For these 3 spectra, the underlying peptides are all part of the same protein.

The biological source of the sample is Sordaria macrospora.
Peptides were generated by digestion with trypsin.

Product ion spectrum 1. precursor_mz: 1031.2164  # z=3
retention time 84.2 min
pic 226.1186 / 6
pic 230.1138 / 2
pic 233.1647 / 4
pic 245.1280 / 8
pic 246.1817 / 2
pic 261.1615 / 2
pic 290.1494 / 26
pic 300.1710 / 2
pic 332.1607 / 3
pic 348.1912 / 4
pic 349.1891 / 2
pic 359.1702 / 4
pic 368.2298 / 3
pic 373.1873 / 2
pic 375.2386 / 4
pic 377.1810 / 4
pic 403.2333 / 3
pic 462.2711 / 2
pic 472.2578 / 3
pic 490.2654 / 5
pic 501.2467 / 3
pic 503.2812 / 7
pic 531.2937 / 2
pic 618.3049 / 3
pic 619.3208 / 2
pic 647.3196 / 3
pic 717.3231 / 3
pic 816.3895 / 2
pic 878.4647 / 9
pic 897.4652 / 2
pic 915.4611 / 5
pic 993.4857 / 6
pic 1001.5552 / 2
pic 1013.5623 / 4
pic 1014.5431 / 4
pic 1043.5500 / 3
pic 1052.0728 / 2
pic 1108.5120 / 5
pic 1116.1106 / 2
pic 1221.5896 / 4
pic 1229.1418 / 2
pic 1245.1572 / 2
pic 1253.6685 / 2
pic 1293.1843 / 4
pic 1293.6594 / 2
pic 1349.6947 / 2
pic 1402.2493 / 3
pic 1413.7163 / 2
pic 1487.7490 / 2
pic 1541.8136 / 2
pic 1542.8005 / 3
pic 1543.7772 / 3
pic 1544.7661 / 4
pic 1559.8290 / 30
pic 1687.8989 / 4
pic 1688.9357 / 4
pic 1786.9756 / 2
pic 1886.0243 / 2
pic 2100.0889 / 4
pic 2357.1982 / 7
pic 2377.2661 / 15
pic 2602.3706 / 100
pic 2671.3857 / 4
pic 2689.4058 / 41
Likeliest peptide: AAFLSPQFQTDVVKPLKLDDFIDQEVK
Match confidence: 99%
Ions assigned:
2602.3706 y22+
2689.4058 y23+
1559.8290 y13+
290.1494 b3+
2377.2661 y20+
878.4647 y7+
503.2812 y4+
993.4857 y8+
226.1186 internal PQ
490.2654 b5+
1108.5120 y9+
348.1912 internal FLS
233.1647 internal FL-CO
377.1810 internal FQT
1221.5896 y10+
1293.1843 y22-NH3++
375.2386 a4+
2671.3857 y23-H2O+
359.1702 internal FQT-H2O
403.2333 b4+
618.3049 y5+
472.2578 b5-H2O+
717.3231 internal PQFQTD
501.2467 internal PQFQ
1542.8005 y13-NH3+
1229.1418 b22-NH3++
1786.9756 y15+
462.2711 a5+
246.1817 y2+
1349.6947 y11+
261.1615 internal FL
230.1138 internal QT
373.1873 internal PQF
1541.8136 y13-H2O+

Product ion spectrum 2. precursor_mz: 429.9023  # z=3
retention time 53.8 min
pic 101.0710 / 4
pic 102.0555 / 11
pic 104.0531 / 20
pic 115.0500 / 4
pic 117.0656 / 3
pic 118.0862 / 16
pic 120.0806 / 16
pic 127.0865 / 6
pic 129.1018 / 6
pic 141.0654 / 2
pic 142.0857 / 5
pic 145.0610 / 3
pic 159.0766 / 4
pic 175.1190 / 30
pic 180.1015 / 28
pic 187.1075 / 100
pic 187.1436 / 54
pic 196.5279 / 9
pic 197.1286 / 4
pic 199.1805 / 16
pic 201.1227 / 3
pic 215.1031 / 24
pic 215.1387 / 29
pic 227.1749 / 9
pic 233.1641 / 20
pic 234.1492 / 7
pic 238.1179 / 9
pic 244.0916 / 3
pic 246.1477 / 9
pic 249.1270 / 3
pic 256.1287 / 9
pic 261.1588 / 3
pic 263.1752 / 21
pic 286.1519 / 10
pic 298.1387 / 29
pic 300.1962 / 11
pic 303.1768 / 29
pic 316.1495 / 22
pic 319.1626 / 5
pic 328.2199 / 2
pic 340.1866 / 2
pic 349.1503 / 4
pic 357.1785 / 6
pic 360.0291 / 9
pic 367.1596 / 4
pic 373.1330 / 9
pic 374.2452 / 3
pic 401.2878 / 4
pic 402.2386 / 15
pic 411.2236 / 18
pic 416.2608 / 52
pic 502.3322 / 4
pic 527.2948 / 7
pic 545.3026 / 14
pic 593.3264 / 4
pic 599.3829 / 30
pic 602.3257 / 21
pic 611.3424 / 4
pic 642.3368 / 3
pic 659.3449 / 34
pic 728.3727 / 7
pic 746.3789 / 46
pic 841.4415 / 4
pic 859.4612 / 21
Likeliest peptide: DVTLLSGGELQR
Match confidence: 99%
Ions assigned:
187.1075 a2+
187.1436 internal TL-CO
416.2608 y3+
746.3789 y7+
659.3449 y6+
175.1190 y1+
298.1387 b3-H2O+
215.1387 internal TL
303.1768 y2+
215.1031 b2+
316.1495 b3+
602.3257 y5+
859.4612 y8+
411.2236 b4-H2O+
199.1805 internal LL-CO
545.3026 y4+
102.0555 imm(E)
286.1519 y2-NH3+
227.1749 internal LL
527.2948 y4-H2O+
728.3727 y7-H2O+
357.1785 internal GGEL
101.0710 imm(Q)
115.0500 internal GG
197.1286 internal TL-H2O
611.3424 b6-H2O+
201.1227 internal VT
244.0916 internal GGE
117.0656 internal SG-CO
145.0610 internal SG
328.2199 internal TLL

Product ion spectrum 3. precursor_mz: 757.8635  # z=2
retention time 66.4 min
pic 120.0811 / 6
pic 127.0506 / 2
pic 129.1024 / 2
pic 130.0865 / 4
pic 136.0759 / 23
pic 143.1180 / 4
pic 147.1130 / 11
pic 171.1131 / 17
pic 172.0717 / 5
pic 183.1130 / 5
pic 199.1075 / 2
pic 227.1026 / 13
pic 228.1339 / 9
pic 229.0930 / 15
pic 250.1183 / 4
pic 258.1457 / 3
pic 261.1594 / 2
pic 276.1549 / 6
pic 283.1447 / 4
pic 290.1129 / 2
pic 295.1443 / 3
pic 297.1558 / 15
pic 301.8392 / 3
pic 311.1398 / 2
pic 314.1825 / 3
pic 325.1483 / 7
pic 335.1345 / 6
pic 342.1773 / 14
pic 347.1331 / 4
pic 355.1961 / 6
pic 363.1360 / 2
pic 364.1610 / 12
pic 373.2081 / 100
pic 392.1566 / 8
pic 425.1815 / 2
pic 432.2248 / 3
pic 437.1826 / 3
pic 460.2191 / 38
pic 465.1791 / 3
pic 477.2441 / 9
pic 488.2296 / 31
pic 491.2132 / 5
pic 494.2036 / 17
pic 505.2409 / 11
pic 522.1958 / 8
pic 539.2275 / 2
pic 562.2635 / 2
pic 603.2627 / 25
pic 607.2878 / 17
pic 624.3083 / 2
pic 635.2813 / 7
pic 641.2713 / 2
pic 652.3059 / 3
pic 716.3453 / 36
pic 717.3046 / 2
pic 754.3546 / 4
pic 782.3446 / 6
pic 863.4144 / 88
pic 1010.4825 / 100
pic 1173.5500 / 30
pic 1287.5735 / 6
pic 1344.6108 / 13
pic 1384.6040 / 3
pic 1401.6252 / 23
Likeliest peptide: LGGNYFFLDDPEK
Match confidence: 99%
Ions assigned:
1010.4825 y8+
373.2081 y3+
863.4144 y7+
716.3453 y6+
488.2296 y4+
1173.5500 y9+
603.2627 y5+
136.0759 imm(Y)
1401.6252 y12+
171.1131 b2+
229.0930 internal GGN
342.1773 b4+
227.1026 internal PE
1344.6108 y11+
147.1130 y1+
505.2409 b5+
228.1339 b3+
477.2441 a5+
392.1566 internal GGNY
325.1483 b4-NH3+
635.2813 b6-NH3+
355.1961 y3-H2O+
276.1549 y2+
335.1345 internal GNY
782.3446 b7-NH3+
120.0811 imm(F)
491.2132 internal FLDD
172.0717 internal GN
283.1447 internal YF-CO
143.1180 a2+
130.0865 y1-NH3+
314.1825 a4+
1384.6040 y12-NH3+
652.3059 b6+
258.1457 y2-H2O+
295.1443 internal FF
129.1024 y1-H2O+
311.1398 internal YF
261.1594 internal FL
199.1075 internal PE-CO
425.1815 internal NYF

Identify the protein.
ABC transporter domain-containing protein (SMACR_02792, A0A8S8ZVH1).

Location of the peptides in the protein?
DVTLLSGGELQR (118-129), AAFLSPQFQTDVVKPLKLDDFIDQEVK (339-365), LGGNYFFLDDPEK (495-507).

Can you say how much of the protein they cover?
52/509 residues (10%).